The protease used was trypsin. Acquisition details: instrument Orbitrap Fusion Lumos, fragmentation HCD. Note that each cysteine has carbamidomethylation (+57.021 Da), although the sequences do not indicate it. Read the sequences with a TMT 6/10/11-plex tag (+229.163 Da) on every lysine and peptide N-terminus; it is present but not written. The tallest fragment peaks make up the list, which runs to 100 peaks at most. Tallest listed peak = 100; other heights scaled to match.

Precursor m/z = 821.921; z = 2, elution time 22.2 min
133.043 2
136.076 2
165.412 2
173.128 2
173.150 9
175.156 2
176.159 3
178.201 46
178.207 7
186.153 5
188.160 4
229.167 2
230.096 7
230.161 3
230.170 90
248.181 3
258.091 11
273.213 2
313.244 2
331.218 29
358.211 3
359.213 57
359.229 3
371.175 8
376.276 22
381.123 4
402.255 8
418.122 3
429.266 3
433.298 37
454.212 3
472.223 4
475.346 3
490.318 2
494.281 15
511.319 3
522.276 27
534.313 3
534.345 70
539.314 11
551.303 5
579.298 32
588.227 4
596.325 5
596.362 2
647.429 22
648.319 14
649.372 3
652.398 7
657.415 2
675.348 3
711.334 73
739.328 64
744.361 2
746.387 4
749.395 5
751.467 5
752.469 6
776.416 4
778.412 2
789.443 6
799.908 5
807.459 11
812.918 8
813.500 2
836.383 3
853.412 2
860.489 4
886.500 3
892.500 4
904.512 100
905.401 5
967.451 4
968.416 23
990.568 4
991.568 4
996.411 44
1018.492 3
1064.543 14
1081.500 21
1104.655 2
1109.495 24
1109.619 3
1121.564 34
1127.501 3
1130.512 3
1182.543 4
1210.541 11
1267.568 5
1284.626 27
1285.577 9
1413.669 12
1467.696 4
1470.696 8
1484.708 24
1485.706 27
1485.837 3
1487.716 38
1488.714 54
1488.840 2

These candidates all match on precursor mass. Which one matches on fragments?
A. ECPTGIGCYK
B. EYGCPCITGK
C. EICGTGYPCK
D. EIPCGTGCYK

Answer: B, EYGCPCITGK. A count of matched b and y ions gives 4 for A, 18 for B, 4 for C and 4 for D.

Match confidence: 99%
Peak assignments: y6 = 904.512; whole tag = 230.170; a4 = 711.334; y3 = 534.345; b4 = 739.328; b1 = 359.213; b6 = 996.411; y2 = 433.298; y8 = 1121.564; b3 = 579.298; a1 = 331.218; b2 = 522.276; y9 = 1284.626; b7 = 1109.495; a6 = 968.416; y4 = 647.429; y1 = 376.276; a7 = 1081.500; a2 = 494.281; y7 = 1064.543; internal CP = 258.091; y5 = 807.459; b8 = 1210.541; prec-H2O²⁺ = 812.918; internal PCI = 371.175; internal CP-CO = 230.096; y5-H2O = 789.443; a3 = 551.303; b9 = 1267.568; a8 = 1182.543; internal YGC = 381.123; internal PCIT = 472.223; internal CPC = 418.122; b5 = 836.383; y6-H2O = 886.500; immonium Y = 136.076; immonium C(cam) = 133.043